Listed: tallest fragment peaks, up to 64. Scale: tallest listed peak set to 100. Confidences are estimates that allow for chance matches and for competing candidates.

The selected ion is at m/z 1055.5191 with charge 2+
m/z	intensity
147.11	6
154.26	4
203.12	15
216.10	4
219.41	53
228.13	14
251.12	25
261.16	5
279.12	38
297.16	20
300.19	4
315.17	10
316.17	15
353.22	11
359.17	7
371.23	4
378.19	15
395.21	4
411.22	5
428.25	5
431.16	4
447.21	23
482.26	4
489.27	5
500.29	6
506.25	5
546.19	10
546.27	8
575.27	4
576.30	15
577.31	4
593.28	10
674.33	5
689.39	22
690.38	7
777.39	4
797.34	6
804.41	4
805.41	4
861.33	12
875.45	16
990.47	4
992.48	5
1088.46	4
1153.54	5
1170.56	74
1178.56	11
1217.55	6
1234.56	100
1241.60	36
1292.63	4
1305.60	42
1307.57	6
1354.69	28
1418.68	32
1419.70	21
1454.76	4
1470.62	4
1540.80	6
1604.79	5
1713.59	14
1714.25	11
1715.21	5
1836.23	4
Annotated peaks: {"y1": 147.11, "y2": 261.16, "y4": 489.27, "y5": 576.30, "y6": 689.39, "y7": 804.41, "y8": 875.45, "y9": 990.47, "y11": 1234.56, "y12": 1305.60, "y13": 1418.68, "y15": 1604.79, "b2": 279.12, "b3": 378.19, "b4": 506.25, "b5": 593.28, "b7": 805.41, "y12-CH4SO": 1241.60, "y13-CH4SO": 1354.69, "y15-CH4SO": 1540.80, "b5-H2O": 575.27, "b6-H2O": 674.33, "b11-H2O": 1217.55, "a2": 251.12, "internal-QS": 216.10, "internal-VQ": 228.13, "internal-VQS-H2O": 297.16, "internal-SVL": 300.19, "internal-VQS": 315.17, "internal-SVLA": 371.23, "internal-QSVL": 428.25, "internal-APM(+15.99)D": 431.16, "internal-PM(+15.99)DAD": 546.19}
Possible identities:
- FMVQSVLAPM(+15.99)DADLSDLNK 99%
PTMs: oxidation on M10; Theoretical neutral mass: 2109.0122 Da; Intensity explained: 59%; Bonds covered: 15 of 18; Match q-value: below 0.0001; Order not shown by the fragments: F1-M2, P9-M10, D16-L17

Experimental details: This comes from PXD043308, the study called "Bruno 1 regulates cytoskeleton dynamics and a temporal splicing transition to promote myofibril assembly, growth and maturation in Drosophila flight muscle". Source species: Drosophila melanogaster. The sample: material: flight muscle. Cleaved with trypsin. Recorded with HCD fragmentation (instrument: Q Exactive HF).